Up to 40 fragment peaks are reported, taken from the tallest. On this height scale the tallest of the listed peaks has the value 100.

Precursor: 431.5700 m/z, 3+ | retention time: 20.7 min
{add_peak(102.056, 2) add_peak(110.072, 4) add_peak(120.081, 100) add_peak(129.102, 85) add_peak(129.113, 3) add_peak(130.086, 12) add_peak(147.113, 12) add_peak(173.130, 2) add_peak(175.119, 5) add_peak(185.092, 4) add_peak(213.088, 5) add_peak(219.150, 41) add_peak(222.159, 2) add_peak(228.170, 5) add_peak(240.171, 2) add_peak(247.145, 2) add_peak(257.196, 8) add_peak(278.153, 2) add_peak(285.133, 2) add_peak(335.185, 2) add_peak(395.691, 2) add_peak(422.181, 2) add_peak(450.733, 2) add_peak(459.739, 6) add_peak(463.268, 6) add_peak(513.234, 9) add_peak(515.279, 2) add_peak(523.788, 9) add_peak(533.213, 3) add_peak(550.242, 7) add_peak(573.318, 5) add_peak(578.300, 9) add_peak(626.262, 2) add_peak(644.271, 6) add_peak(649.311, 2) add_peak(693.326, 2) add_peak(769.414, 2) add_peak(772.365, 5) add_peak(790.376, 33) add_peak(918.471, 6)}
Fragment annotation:
147.113 y1
278.153 y2
463.268 y4
578.300 y5
693.326 y6
790.376 y7
395.691 y7²⁺
918.471 y8
459.739 y8²⁺
523.788 y9²⁺
573.318 y10²⁺
247.145 b2
129.102 y1-H2O
130.086 y1-NH3
772.365 y7-H2O
450.733 y8-H2O²⁺
515.279 y9-NH3²⁺
219.150 a2
185.092 int PD-CO
213.088 int PD
228.170 int VK
257.196 int KK
513.234 int PDDGK
644.271 int PDDGKM
120.081 immonium F
Leading candidate: FVKKPDDGKMK [very likely]
Elemental formula: C58H97N15O16S | Calculated monoisotopic mass: 1291.6958 Da | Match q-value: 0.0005 | From protein: Lactoylglutathione lyase (GLO1, Q04760) | Taxon: Homo sapiens | Neutral mass: 1291.688 Da | Order not shown by the fragments: G8-K9

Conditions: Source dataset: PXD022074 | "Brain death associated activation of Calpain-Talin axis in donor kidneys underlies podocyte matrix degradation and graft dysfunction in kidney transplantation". Origin (species): Homo sapiens. The sample: run type: fraction series; material: kidney cortex biopsy, pooled; fraction: gel slice 19. Cleaved with trypsin. Which instrument? Q Exactive HF.